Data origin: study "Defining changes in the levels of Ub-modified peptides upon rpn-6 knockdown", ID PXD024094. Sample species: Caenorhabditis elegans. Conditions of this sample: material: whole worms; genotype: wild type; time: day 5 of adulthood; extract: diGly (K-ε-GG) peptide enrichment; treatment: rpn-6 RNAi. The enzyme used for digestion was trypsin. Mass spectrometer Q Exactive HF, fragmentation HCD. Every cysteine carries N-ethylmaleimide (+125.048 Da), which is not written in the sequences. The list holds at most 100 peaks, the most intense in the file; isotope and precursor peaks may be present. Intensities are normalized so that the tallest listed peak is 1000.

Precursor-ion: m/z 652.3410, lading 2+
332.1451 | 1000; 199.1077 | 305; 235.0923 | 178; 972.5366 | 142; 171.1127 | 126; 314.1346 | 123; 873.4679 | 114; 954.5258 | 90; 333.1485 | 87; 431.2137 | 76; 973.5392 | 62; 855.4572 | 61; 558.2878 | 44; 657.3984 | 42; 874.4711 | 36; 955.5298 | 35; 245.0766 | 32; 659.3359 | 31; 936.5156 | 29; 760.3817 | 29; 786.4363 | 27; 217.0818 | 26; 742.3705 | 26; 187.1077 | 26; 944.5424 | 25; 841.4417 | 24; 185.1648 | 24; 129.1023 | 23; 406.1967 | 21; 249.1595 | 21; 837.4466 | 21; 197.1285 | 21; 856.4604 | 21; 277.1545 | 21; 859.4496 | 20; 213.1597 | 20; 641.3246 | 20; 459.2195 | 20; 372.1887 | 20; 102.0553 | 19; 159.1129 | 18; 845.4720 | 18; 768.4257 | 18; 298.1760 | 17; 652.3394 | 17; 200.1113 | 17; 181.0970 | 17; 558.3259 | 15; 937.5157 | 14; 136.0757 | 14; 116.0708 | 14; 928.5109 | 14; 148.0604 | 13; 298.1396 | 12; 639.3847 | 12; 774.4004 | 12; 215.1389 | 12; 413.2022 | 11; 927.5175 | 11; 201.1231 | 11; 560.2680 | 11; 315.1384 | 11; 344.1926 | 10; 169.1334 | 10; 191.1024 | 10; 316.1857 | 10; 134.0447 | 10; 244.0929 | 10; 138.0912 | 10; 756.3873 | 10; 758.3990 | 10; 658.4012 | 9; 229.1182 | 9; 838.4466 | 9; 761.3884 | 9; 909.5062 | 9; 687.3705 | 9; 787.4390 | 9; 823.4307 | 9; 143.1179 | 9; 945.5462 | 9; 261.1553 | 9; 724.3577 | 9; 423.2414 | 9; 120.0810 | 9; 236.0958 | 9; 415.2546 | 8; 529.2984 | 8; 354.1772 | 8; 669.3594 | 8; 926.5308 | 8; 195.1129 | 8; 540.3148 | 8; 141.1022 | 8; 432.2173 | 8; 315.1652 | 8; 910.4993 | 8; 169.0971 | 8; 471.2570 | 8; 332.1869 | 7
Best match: VSEK(gg)TTIVPTD (secure, 99%)
Elemental formula: C55H94N14O22 | Error: +0.6 ppm | Share of listed intensity explained: 83% | From protein: Large ribosomal subunit protein uL6 (rpl-9, Q95Y90) | Position in protein: 179-189 | Measured neutral mass: 1302.667 Da | Specificity: one end was not made by the enzyme
Fragment ions:
102.06  immonium E
134.04  y1
159.11  a2
169.10  b2-H2O
169.13  internal-VP-CO
171.11  internal-PT-CO
181.10  internal-PT-H2O
185.16  internal-IV-CO
187.11  b2
197.13  internal-VP
199.11  internal-PT
200.11  internal-PT 13C
213.16  internal-IV
215.14  internal-TI
217.08  y2-H2O
235.09  y2
236.10  y2 13C
298.14  b3-H2O
298.18  internal-VPT
314.13  y3-H2O
315.14  y3-H2O 13C
316.19  internal-TTI
332.15  y3
333.15  y3 13C
344.19  internal-K(gg)T
354.18  internal-EK(gg)-H2O
372.19  internal-EK(gg)
413.20  y4-H2O
415.25  internal-TTIV
431.21  y4
432.22  y4 13C
459.22  internal-SEK(gg)
558.29  b4
558.33  internal-K(gg)TTI
560.27  internal-SEK(gg)T
641.32  b5-H2O
652.34  precursor++
659.34  b5
742.37  b6-H2O
760.38  b6
761.39  b6 13C
845.47  a7
855.46  b7-H2O
856.46  b7-H2O 13C
873.47  b7
874.47  b7 13C
944.54  a8
945.55  a8 13C
954.53  b8-H2O
955.53  b8-H2O 13C
972.54  b8
973.54  b8 13C